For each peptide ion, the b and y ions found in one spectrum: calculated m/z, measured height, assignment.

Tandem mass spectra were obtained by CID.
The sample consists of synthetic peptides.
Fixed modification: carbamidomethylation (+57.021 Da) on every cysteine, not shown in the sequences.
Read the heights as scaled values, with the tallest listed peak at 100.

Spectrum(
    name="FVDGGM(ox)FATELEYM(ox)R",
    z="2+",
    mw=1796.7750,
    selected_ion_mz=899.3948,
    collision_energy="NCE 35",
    data={322.154: (12, "y2"), 362.171: (8, "b3"), 419.193: (2, "b4"), 476.214: (2, "b5"), 479.221: (2, "y7^2+"), 485.218: (64, "y3"), 588.274: (2, "y9^2+"), 614.260: (84, "y4"), 623.249: (14, "b6"), 661.791: (4, "y10^2+"), 690.302: (2, "y11^2+"), 718.813: (10, "y12^2+"), 727.344: (68, "y5"), 770.318: (23, "b7"), 776.326: (59, "y13^2+"), 825.861: (7, "y14^2+"), 841.355: (30, "b8"), 856.387: (64, "y6"), 942.403: (13, "b9"), 957.435: (100, "y7"), 1028.472: (86, "y8"), 1071.445: (17, "b10"), 1175.540: (64, "y9"), 1184.529: (24, "b11"), 1313.572: (32, "b12"), 1322.576: (13, "y10"), 1379.597: (10, "y11"), 1436.618: (16, "y12"), 1476.635: (6, "b13"), 1551.645: (13, "y13"), 1623.671: (7, "b14"), 1650.714: (1, "y14")}
)

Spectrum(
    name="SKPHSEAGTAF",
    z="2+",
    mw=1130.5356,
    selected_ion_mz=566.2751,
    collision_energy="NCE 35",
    data={166.086: (2, "y1"), 216.134: (9, "b2"), 237.123: (7, "y2"), 269.143: (1, "b5^2+"), 338.171: (1, "y3"), 395.193: (2, "y4"), 410.185: (1, "y8^2+"), 448.217: (13, "b9^2+"), 450.246: (11, "b4"), 458.712: (2, "y9^2+"), 466.230: (2, "y5"), 483.736: (100, "b10^2+"), 537.278: (2, "b5"), 595.272: (2, "y6"), 666.321: (5, "b6"), 682.304: (5, "y7"), 737.358: (7, "b7"), 794.379: (2, "b8"), 819.363: (2, "y8"), 895.427: (8, "b9"), 916.416: (38, "y9"), 966.464: (7, "b10")}
)

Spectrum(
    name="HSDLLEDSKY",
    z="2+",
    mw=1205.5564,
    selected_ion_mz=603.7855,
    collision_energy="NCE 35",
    data={182.081: (3, "y1"), 225.098: (10, "b2"), 283.650: (1, "b5^2+"), 310.176: (9, "y2"), 321.142: (1, "y5^2+"), 340.125: (7, "b3"), 348.172: (1, "b6^2+"), 397.208: (53, "y3"), 405.685: (3, "b7^2+"), 434.227: (1, "y7^2+"), 449.201: (1, "b8^2+"), 453.209: (12, "b4"), 512.235: (23, "y4"), 513.249: (22, "b9^2+"), 535.256: (1, "y9^2+"), 566.293: (30, "b5"), 641.278: (9, "y5"), 695.336: (33, "b6"), 754.362: (10, "y6"), 810.363: (100, "b7"), 867.446: (9, "y7"), 897.395: (54, "b8"), 982.473: (20, "y8"), 1025.490: (15, "b9"), 1069.505: (20, "y9")}
)

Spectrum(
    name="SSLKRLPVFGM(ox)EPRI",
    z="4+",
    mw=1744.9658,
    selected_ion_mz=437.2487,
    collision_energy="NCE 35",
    data={132.102: (3, "y1"), 175.071: (2, "b2"), 191.455: (1, "b5^3+"), 193.132: (7, "y3^2+"), 229.150: (4, "b6^3+"), 257.653: (1, "y4^2+"), 261.501: (3, "b7^3+"), 286.679: (2, "b5^2+"), 288.155: (6, "b3"), 288.203: (6, "y2"), 331.171: (6, "y5^2+"), 343.221: (3, "b6^2+"), 343.547: (3, "b9^3+"), 385.256: (81, "y3"), 391.748: (7, "b7^2+"), 411.566: (49, "b11^3+"), 416.250: (12, "b4"), 433.215: (1, "y7^2+"), 441.282: (3, "b8^2+"), 454.580: (100, "b12^3+"), 514.298: (37, "y4"), 524.641: (3, "y13^3+"), 531.276: (2, "y9^2+"), 538.964: (21, "b14^3+"), 543.327: (70, "b10^2+"), 553.652: (3, "y14^3+"), 572.352: (3, "b5"), 587.818: (2, "y10^2+"), 616.845: (31, "b11^2+"), 661.334: (16, "y5"), 681.366: (7, "b12^2+"), 685.436: (2, "b6"), 718.355: (2, "y6"), 782.488: (3, "b7"), 786.458: (1, "y13^2+"), 881.557: (1, "b8"), 1085.647: (1, "b10")}
)

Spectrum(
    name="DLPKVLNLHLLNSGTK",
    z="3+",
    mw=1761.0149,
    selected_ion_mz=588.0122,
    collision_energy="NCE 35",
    data={229.118: (5, "b2"), 248.160: (1, "y2"), 277.171: (1, "b5^2+"), 305.182: (1, "y3"), 310.174: (1, "y6^2+"), 326.171: (1, "b3"), 366.716: (1, "y7^2+"), 392.214: (3, "y4"), 435.246: (13, "y8^2+"), 447.276: (1, "b8^2+"), 454.266: (1, "b4"), 491.788: (5, "y9^2+"), 506.257: (20, "y5"), 515.806: (19, "b9^2+"), 548.809: (4, "y10^2+"), 553.334: (5, "b5"), 572.348: (8, "b10^2+"), 605.351: (10, "y11^2+"), 619.341: (25, "y6"), 628.890: (4, "b11^2+"), 654.885: (38, "y12^2+"), 666.419: (7, "b6"), 685.911: (5, "b12^2+"), 718.933: (19, "y13^2+"), 729.427: (2, "b13^2+"), 732.425: (38, "y7"), 757.938: (2, "b14^2+"), 767.459: (100, "y14^2+"), 780.461: (9, "b7"), 808.462: (8, "b15^2+"), 869.484: (8, "y8"), 893.545: (7, "b8"), 982.568: (1, "y9"), 1030.604: (2, "b9"), 1096.611: (1, "y10"), 1143.688: (1, "b10"), 1209.695: (1, "y11"), 1256.772: (1, "b11"), 1308.763: (1, "y12"), 1370.815: (1, "b12")}
)

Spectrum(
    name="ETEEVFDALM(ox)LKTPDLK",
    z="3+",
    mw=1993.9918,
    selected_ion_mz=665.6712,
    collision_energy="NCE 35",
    data={231.098: (1, "b2"), 260.197: (3, "y2"), 287.166: (1, "y5^2+"), 351.213: (1, "y6^2+"), 360.140: (1, "b3"), 375.224: (1, "y3"), 407.755: (1, "y7^2+"), 472.277: (5, "y4"), 481.273: (5, "y8^2+"), 489.183: (1, "b4"), 537.815: (4, "y9^2+"), 573.324: (7, "y5"), 573.334: (7, "y10^2+"), 588.251: (1, "b5"), 630.847: (23, "y11^2+"), 701.419: (1, "y6"), 704.381: (100, "y12^2+"), 711.845: (1, "b12^2+"), 735.320: (1, "b6"), 753.915: (30, "y13^2+"), 762.369: (1, "b13^2+"), 810.895: (1, "b14^2+"), 814.503: (1, "y7"), 818.437: (11, "y14^2+"), 850.346: (1, "b7"), 868.408: (2, "b15^2+"), 882.958: (9, "y15^2+"), 921.384: (1, "b8"), 924.950: (1, "b16^2+"), 933.482: (1, "y16^2+"), 961.539: (1, "y8"), 1034.468: (1, "b9"), 1074.623: (1, "y9"), 1145.660: (1, "y10"), 1294.587: (1, "b11"), 1422.682: (1, "b12"), 1506.824: (1, "y13"), 1523.730: (1, "b13")}
)

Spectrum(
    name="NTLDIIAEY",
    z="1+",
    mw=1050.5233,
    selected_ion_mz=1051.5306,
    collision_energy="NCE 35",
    data={311.124: (1, "y2"), 329.182: (1, "b3"), 382.161: (1, "y3"), 444.209: (9, "b4"), 495.245: (5, "y4"), 557.293: (22, "b5"), 608.329: (5, "y5"), 670.377: (40, "b6"), 723.356: (20, "y6"), 741.414: (24, "b7"), 836.440: (3, "y7"), 870.457: (100, "b8"), 937.488: (1, "y8")}
)

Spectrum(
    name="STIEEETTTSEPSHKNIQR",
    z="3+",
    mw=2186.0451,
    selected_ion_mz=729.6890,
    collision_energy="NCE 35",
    data={302.171: (2, "b3"), 303.178: (1, "y2"), 398.233: (2, "y6^2+"), 416.262: (2, "y3"), 431.214: (6, "b4"), 441.749: (3, "y7^2+"), 490.275: (22, "y8^2+"), 530.305: (5, "y4"), 554.797: (5, "y9^2+"), 560.256: (6, "b5"), 598.313: (21, "y10^2+"), 648.836: (25, "y11^2+"), 658.399: (5, "y5"), 689.299: (8, "b6"), 699.360: (24, "y12^2+"), 749.884: (41, "y13^2+"), 765.334: (1, "b14^2+"), 790.346: (2, "b7"), 795.458: (1, "y6"), 814.405: (21, "y14^2+"), 878.927: (86, "y15^2+"), 882.490: (1, "y7"), 886.403: (1, "b16^2+"), 891.394: (3, "b8"), 943.448: (100, "y16^2+"), 979.543: (4, "y8"), 992.442: (2, "b9"), 999.990: (52, "y17^2+"), 1006.974: (2, "b18^2+"), 1050.514: (1, "y18^2+"), 1079.474: (1, "b10"), 1108.586: (1, "y9")}
)